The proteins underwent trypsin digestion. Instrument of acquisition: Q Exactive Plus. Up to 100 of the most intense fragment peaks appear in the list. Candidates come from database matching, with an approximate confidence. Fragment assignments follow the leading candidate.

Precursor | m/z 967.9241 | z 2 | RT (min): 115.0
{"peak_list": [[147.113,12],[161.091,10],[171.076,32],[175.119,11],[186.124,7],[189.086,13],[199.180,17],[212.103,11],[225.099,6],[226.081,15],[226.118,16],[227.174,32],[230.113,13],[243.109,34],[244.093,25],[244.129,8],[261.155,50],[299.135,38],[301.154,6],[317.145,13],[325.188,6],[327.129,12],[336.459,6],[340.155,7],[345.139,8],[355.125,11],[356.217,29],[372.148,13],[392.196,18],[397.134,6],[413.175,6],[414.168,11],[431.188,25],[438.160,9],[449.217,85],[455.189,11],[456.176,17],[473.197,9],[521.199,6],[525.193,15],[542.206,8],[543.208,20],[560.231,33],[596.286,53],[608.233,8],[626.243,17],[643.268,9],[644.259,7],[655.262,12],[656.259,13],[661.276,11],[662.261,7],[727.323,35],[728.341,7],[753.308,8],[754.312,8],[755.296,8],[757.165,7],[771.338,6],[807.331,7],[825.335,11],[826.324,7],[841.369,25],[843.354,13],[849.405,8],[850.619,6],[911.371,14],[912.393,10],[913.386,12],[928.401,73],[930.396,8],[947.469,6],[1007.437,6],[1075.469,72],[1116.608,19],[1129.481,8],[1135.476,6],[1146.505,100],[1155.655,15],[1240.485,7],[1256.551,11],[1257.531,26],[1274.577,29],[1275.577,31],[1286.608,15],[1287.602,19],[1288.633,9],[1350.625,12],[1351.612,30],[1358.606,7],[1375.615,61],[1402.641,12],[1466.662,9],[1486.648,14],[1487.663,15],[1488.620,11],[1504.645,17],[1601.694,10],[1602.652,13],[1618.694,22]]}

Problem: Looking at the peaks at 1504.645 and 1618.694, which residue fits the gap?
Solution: Gap 114.049: asparagine (N), residue mass 114.043.

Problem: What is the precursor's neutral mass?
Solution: 1933.834 Da, from (m/z − 1.00728) × 2.

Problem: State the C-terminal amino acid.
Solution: Lysine, K.

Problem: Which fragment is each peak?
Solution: 147.113: y1 +K, 261.155: y2 +N, 392.196: y3 +M, 449.217: y4 +G, 596.286: y5 +F, 727.323: y6 +M, 841.369: y7 +N, 928.401: y8 +S, 1075.469: y9 +F, 1146.505: y10 +A, 1274.577: y11 +Q, 1375.615: y12 +T, 1504.645: y13 +E, 1618.694: y14 +N, 189.086: b2 +ST, 317.145: b3 +Q, 431.188: b4 +N, 560.231: b5 +E, 661.276: b6 +T, 1007.437: b9 +QAF, 244.129: y2-NH3, 911.371: y8-NH3, 1129.481: y10-NH3, 1256.551: y11-H2O, 1257.531: y11-NH3, 171.076: b2-H2O, 299.135: b3-H2O, 413.175: b4-H2O, 543.208: b5-NH3, 643.268: b6-H2O, 843.354: b8-NH3, 161.091: a2, 212.103: internal TQ-H2O, 226.081: internal NE-H2O, 230.113: internal TQ, 243.109: internal QN, 244.093: internal NE, 327.129: internal NET-H2O, 345.139: internal NET, 372.148: internal QNE, 473.197: internal TQNE, 1275.577: y11 isotope

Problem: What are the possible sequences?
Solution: STQNETQAFSNMFGMNK
Estimated confidence: 0.99

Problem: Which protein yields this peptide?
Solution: GYF domain-containing protein (At1g27430, F4HSW8), residues 1268 to 1284; number of other genes with the same peptide: 5.